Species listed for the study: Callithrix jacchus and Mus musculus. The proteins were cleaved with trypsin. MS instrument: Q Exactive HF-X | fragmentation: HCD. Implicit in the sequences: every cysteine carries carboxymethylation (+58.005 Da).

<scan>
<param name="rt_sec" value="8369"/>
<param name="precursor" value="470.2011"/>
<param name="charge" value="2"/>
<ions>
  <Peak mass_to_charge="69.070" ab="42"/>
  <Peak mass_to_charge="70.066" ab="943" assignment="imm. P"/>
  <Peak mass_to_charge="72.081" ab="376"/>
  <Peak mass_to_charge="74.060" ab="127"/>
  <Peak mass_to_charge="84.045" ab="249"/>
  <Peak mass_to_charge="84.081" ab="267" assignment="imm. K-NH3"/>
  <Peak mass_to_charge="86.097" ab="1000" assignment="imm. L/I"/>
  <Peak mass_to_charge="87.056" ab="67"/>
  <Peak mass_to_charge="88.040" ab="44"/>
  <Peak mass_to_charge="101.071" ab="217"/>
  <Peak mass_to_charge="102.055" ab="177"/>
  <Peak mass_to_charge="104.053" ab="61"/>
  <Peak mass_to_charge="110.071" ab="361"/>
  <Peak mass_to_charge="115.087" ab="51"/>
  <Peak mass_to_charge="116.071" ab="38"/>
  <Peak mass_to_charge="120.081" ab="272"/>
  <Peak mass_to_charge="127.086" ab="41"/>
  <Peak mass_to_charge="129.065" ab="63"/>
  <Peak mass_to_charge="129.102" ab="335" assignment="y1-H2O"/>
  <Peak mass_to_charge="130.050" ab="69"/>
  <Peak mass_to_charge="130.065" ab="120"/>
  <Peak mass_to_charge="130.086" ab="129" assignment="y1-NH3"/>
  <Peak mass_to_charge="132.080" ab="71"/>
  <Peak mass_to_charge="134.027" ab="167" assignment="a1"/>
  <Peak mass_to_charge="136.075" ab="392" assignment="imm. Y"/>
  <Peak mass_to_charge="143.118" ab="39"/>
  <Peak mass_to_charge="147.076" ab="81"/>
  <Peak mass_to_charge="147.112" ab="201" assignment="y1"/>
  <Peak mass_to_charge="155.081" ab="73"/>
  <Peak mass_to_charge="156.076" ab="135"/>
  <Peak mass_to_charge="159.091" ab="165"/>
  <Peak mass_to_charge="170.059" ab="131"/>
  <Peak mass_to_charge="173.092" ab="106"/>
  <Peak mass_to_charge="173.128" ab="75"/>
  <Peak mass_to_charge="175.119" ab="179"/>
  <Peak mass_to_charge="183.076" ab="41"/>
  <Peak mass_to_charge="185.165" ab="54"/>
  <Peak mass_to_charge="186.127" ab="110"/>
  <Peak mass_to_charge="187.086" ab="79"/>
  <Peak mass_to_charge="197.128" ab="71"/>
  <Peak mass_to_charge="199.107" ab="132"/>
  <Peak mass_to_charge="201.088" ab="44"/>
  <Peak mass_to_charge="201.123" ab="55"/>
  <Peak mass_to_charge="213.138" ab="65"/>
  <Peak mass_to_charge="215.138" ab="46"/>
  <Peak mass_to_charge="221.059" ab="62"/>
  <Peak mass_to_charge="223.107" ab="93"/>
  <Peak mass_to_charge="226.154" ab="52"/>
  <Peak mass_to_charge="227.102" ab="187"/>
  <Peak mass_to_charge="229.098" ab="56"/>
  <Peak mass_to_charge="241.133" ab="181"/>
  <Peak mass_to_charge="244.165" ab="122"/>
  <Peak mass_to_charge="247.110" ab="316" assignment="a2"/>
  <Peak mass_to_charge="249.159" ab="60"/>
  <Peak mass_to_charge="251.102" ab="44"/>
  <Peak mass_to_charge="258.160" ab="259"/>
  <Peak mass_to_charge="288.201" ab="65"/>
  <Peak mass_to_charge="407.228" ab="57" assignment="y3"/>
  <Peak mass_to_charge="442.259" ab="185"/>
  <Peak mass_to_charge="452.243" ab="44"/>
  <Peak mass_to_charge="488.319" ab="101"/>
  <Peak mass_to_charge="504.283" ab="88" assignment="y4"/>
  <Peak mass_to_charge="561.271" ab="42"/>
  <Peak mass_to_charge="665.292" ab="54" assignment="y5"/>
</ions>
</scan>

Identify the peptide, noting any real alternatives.
CICPPYK, 0.95

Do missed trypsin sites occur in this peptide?
None.

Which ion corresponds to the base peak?
The signal at m/z 86.097 corresponds to imm. L/I, namely the immonium ion of leucine or isoleucine.